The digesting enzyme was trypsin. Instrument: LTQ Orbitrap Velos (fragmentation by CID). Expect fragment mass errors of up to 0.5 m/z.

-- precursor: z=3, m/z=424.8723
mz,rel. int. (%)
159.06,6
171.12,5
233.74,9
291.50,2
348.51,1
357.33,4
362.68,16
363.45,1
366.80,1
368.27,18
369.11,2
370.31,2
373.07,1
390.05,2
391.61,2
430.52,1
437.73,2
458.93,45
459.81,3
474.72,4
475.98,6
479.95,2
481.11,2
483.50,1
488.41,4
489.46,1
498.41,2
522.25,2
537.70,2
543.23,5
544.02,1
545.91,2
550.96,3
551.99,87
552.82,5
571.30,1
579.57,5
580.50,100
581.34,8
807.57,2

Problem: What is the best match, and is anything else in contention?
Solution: LGWGYDDYKR
Posterior probability: 0.99
Could also be: none in contention

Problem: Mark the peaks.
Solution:
- Imm-W, 159.06
- b2, 171.12
- y3^2, 233.74
- b3, 357.33
- y8^3, 368.27
- y7^2, 458.93
- y8^2, 551.99
- y9^2, 580.50